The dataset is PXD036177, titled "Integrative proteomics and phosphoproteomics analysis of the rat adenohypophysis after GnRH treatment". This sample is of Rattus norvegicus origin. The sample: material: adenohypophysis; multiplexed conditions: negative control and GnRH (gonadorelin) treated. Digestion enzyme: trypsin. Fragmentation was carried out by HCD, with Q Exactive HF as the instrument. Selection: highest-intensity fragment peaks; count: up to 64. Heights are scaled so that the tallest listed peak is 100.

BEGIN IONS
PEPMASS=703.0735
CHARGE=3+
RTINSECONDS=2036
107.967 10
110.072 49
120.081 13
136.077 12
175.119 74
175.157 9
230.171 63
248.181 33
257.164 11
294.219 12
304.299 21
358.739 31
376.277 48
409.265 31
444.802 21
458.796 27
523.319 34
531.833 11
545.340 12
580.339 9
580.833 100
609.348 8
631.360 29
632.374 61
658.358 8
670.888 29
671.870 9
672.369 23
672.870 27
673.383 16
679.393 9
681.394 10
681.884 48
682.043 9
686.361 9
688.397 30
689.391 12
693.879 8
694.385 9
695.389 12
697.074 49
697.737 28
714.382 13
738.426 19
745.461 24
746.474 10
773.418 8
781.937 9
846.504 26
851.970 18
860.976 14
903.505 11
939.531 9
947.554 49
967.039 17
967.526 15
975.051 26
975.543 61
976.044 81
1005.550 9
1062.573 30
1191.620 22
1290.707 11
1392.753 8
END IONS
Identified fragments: 175.12 = y1 | 545.34 = y5 | 632.37 = y6 | 745.46 = y7 | 846.50 = y8 | 947.55 = y9 | 1062.57 = y10 | 1191.62 = y11 | 1290.71 = y12 | 294.22 = b1++ | 358.74 = b2++ | 409.27 = b3++ | 458.80 = b4++ | 523.32 = b5++ | 580.83 = b6++ | 631.36 = b7++ | 681.88 = b8++ | 738.43 = b9++ | 781.94 = b10++ | 860.98 = b12++ | 967.04 = b14++ | 257.16 = y2-NH3 | 672.87 = b8-H2O++ | 773.42 = b10-NH3++ | 851.97 = b12-H2O++ | 697.07 = parent-H2O+++ | 230.17 = intact tag
Peptide: (+229.16)-K(+229.16)ETVEDTTISTGLVR [0.99]
Mods: a TMT 6/10/11-plex tag on the N-terminus and a TMT 6/10/11-plex tag on K1 | Elemental formula: C85[13C]8H161N21[15N]2O31 | Calculated monoisotopic mass: 2106.1938 Da | Mass error: +2.3 ppm | Matched intensity: 55% | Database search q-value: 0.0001 | Protein match: Biorientation of chromosomes in cell division 1-like 1 (Bod1l1, M0RC54) | Position in protein: 1974-1988 | Order not fixed by the main ion series: T11-G12, L13-V14